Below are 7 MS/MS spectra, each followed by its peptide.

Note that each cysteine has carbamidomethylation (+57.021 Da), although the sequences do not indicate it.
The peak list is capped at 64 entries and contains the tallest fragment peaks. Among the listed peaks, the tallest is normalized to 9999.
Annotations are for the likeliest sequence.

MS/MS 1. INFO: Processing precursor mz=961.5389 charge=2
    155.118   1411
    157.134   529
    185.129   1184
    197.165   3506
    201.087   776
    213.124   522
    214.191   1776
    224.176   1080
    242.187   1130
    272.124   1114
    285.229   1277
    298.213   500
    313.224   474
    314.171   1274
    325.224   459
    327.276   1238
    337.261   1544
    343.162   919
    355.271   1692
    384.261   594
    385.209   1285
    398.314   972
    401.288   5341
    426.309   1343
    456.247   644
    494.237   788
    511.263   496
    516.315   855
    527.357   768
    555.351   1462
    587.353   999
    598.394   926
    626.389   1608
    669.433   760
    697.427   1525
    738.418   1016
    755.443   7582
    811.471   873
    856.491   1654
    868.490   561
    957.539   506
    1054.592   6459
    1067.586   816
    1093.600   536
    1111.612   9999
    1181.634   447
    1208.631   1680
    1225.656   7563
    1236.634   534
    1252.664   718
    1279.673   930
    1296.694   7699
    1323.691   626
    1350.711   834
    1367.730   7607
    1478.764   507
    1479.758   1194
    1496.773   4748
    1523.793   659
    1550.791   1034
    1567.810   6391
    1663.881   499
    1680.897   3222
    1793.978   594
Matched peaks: {"401.288": "y3 +RIL", "516.315": "y4 +D", "587.353": "y5 +A", "755.443": "y7 +PA", "856.491": "y8 +T", "957.539": "y9 +T", "1054.592": "y10 +P", "1111.612": "y11 +G", "1225.656": "y12 +N", "1296.694": "y13 +A", "1367.730": "y14 +A", "1496.773": "y15 +E", "1567.810": "y16 +A", "1680.897": "y17 +I", "1793.978": "y18 +I", "242.187": "b2 +KI", "355.271": "b3 +I", "426.309": "b4 +A", "555.351": "b5 +E", "626.389": "b6 +A", "697.427": "b7 +A", "811.471": "b8 +N", "868.490": "b9 +G", "384.261": "y3-NH3", "738.418": "y7-NH3", "1093.600": "y11-H2O", "1208.631": "y12-NH3", "1279.673": "y13-NH3", "1350.711": "y14-NH3", "1478.764": "y15-H2O", "1479.758": "y15-NH3", "1550.791": "y16-NH3", "1663.881": "y17-NH3", "224.176": "b2-H2O", "337.261": "b3-H2O", "214.191": "a2", "327.276": "a3", "398.314": "a4", "527.357": "a5", "598.394": "a6", "669.433": "a7", "157.134": "int(IA-CO)", "185.129": "int(IA)", "201.087": "int(AE)", "272.124": "int(AEA)", "298.213": "int(IIA)", "314.171": "int(IAE)", "343.162": "int(AEAA)", "385.209": "int(IAEA)", "511.263": "int(PAADR)"}
Peptide matches:
  KIIAEAANGPTTPAADRIL	99%
Elemental formula: C84H144N24O27; Precursor mass error: -0.0 ppm; Matched intensity: 89%; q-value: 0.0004; Source protein: Glutamate dehydrogenase (gdh-1, Q23621); Observed mass: 1921.063 Da; Cleavage: one end was not made by the enzyme

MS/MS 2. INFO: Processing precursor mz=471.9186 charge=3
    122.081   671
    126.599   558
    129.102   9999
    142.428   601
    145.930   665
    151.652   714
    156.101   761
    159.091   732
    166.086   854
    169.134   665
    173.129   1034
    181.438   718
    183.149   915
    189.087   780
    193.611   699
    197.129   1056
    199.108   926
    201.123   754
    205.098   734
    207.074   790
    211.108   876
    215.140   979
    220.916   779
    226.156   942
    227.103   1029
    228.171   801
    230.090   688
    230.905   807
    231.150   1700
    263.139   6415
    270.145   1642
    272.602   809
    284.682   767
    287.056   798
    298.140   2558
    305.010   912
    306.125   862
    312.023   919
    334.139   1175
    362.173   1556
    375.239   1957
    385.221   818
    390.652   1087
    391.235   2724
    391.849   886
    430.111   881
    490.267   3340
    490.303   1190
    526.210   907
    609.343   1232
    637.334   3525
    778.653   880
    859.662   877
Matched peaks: {"166.086": "y1 +F", "263.139": "y2 +P", "391.235": "y3 +K", "490.303": "y4 +V", "375.239": "b3 +KFV", "490.267": "b4 +D", "637.334": "b5 +F", "609.343": "a5", "334.139": "int(DFA)", "362.173": "int(FVD)"}
Peptide matches:
  KFVDFADTVKPF	99%
Elemental formula: C69H100N14O18; Precursor mass error: -0.0 ppm; Matched intensity: 33%; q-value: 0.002; Source protein: WSN domain-containing protein (moa-1, C3JXD8); Observed mass: 1412.734 Da; Cleavage: one end was not made by the enzyme

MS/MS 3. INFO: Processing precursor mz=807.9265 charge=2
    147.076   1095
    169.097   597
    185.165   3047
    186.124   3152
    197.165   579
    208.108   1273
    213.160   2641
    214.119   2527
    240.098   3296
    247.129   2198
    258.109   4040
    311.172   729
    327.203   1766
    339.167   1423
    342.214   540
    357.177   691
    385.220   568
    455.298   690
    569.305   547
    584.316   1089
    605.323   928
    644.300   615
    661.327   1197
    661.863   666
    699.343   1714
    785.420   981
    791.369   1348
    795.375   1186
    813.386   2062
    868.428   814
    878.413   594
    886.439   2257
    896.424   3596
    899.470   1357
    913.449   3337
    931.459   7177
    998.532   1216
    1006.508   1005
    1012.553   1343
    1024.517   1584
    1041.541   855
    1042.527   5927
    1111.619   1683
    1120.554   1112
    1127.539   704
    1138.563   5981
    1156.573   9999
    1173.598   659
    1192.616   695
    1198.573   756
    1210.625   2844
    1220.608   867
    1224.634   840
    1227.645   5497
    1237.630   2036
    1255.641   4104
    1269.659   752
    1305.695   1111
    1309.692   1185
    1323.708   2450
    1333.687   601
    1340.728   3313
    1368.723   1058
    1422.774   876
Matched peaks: {"247.129": "y2 +VE", "258.109": "b2 +EQ", "357.177": "b3 +V", "584.316": "b5 +AR", "699.343": "b6 +D", "813.386": "b7 +N", "1042.527": "b9 +TK", "1156.573": "b10 +N", "1255.641": "b11 +V", "1368.723": "b12 +L", "1340.728": "y12-NH3", "240.098": "b2-H2O", "339.167": "b3-H2O", "795.375": "b7-H2O", "896.424": "b8-H2O", "1024.517": "b9-H2O", "1138.563": "b10-H2O", "1237.630": "b11-H2O", "1227.645": "a11", "185.165": "int(VL-CO)", "186.124": "int(NV-CO)", "213.160": "int(VL)", "214.119": "int(NV)", "327.203": "int(NVL)", "342.214": "int(KNV)", "455.298": "int(KNVL)"}
Peptide matches:
  EQVARDNTKNVLVE	99%
Elemental formula: C67H115N21O25; Precursor mass error: +0.7 ppm; Matched intensity: 61%; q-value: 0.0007; Source protein: Protein disulfide-isomerase 2 (pdi-2, Q17770); Observed mass: 1613.838 Da; Cleavage: one end was not made by the enzyme

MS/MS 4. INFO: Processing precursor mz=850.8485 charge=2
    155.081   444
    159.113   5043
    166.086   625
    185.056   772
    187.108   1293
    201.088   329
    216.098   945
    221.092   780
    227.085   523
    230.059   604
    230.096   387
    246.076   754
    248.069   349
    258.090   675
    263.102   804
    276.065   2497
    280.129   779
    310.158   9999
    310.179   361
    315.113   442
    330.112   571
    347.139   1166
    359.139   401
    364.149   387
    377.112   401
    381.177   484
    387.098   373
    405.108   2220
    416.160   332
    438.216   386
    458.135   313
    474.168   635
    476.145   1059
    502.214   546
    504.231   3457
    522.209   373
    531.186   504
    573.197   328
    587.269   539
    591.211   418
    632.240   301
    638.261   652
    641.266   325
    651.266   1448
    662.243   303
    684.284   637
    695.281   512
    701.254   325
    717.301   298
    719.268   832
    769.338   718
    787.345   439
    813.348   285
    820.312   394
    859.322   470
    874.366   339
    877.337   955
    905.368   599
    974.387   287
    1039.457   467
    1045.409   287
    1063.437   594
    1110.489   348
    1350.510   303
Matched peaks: {"166.086": "y1 +F", "280.129": "y2 +N", "381.177": "y3 +T", "638.261": "y5 +PC", "695.281": "y6 +G", "1039.457": "y9 +KDT", "1110.489": "y10 +A", "187.108": "b2 +SV", "347.139": "b3 +C", "591.211": "b5 +DE", "662.243": "b6 +A", "905.368": "b8 +KD", "1063.437": "b10 +TG", "263.102": "y2-NH3", "364.149": "y3-NH3", "573.197": "b5-H2O", "159.113": "a2", "315.113": "int(GPC)", "359.139": "int(PCT)", "387.098": "int(CDE-H2O)", "405.108": "int(CDE)", "416.160": "int(TGPC)", "476.145": "int(CDEA)"}
Peptide matches:
  SVCDEAKDTGPCTNF	99%
Elemental formula: C68H105N19O28S2; Precursor mass error: +0.4 ppm; Matched intensity: 35%; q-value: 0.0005; Source protein: Papilin (mig-6, O76840); Observed mass: 1699.682 Da; Cleavage: one end was not made by the enzyme

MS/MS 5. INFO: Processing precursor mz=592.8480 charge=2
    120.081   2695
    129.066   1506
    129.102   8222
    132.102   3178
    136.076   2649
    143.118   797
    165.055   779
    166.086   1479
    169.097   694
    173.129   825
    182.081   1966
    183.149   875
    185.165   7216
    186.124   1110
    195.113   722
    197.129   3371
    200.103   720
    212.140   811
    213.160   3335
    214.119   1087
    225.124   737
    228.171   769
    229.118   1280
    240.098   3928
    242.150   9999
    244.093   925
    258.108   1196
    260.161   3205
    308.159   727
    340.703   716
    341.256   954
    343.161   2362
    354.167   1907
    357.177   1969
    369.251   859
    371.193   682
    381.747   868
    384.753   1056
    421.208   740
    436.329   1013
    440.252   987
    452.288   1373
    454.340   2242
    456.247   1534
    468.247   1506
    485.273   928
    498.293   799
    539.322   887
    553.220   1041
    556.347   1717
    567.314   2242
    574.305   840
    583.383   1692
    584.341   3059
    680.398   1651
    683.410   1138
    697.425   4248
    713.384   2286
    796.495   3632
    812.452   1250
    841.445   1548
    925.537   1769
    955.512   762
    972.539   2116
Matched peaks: {"132.102": "y1 +L", "260.161": "y2 +Q", "972.539": "y8", "213.160": "b2 +IV", "341.256": "b3 +K", "454.340": "b4 +I", "583.383": "b5 +E", "697.425": "b6 +N", "796.495": "b7 +V", "925.537": "b8 +E", "242.150": "y2-H2O", "371.193": "y3-H2O", "955.512": "y8-NH3", "436.329": "b4-H2O", "680.398": "b6-NH3", "340.703": "b6-NH3^2", "185.165": "a2", "584.341": "precursor-NH3^2", "343.161": "int(ENV)", "357.177": "int(IEN)", "456.247": "int(IENV)", "485.273": "int(KIEN)"}
Peptide matches:
  IVKIENVEQL	99%
Elemental formula: C53H93N13O17; Precursor mass error: +0.2 ppm; Matched intensity: 48%; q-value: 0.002; Source protein: Protein phosphatase 1 regulatory subunit SDS22 homolog (sds-22, P45969); Observed mass: 1183.681 Da; Cleavage: one end was not made by the enzyme

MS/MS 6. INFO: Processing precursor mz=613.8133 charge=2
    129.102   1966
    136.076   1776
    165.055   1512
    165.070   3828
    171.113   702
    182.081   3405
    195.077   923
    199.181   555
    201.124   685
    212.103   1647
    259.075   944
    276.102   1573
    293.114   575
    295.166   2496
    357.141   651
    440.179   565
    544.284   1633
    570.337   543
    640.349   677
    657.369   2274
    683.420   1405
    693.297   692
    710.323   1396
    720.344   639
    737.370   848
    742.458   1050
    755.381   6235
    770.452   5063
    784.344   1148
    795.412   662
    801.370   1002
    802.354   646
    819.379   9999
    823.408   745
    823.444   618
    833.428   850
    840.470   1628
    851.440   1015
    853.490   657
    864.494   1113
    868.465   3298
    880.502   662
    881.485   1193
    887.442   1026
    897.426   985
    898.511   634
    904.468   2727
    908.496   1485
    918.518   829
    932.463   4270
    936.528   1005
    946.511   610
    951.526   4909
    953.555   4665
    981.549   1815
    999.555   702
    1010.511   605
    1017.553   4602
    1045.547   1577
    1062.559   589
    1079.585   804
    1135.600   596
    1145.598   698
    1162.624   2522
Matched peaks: {"182.081": "y1 +Y", "295.166": "y2 +L", "864.494": "y7", "951.526": "y8 +S", "1079.585": "y9 +Q", "276.102": "b2 +M(ox)Q", "819.379": "b7", "932.463": "b8 +I", "1045.547": "b9 +L", "1062.559": "y9-NH3", "212.103": "b2-CH4SO", "259.075": "b2-NH3", "640.349": "b6-CH4SO", "755.381": "b7-CH4SO", "801.370": "b7-H2O", "802.354": "b7-NH3", "868.465": "b8-CH4SO", "981.549": "b9-CH4SO", "904.468": "a8", "1017.553": "a9", "136.076": "imm Y"}
Peptide matches:
  M(ox)QSGRKDILY	99%
Elemental formula: C52H87N15O17S; Precursor mass error: -0.4 ppm; Matched intensity: 51%; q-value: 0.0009; Observed mass: 1225.612 Da; Cleavage: one end was not made by the enzyme

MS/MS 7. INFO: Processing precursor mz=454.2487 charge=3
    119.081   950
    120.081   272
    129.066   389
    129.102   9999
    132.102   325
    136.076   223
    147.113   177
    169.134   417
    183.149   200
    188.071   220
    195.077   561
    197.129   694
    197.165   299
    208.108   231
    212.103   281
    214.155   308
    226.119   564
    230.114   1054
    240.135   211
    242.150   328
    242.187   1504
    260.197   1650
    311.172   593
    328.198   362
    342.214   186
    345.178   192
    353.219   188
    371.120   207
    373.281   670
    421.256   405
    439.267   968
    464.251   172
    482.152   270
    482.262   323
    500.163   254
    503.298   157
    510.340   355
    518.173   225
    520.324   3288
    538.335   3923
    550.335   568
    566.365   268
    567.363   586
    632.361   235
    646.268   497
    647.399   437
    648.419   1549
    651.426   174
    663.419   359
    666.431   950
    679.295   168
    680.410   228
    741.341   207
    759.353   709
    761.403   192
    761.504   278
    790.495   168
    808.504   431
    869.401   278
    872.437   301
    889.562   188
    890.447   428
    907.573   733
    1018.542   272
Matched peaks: {"132.102": "y1 +L", "260.197": "y2 +K", "373.281": "y3 +I", "632.361": "y6 +GSD", "761.403": "y7 +E", "890.447": "y8 +E", "1018.542": "y9 +K", "230.114": "b2 +TQ", "242.187": "y2-H2O", "872.437": "y8-H2O", "212.103": "b2-H2O"}
Peptide matches:
  TQLKEEGSDIKL	90%
Elemental formula: C58H101N15O22; Precursor mass error: -0.2 ppm; Matched intensity: 16%; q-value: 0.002; Source protein: Protein disulfide-isomerase 2 (pdi-2, Q17770); Observed mass: 1359.724 Da; Cleavage: one end was not made by the enzyme

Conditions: The sample analysed here came from Caenorhabditis elegans. Cleavage enzyme: chymotrypsin.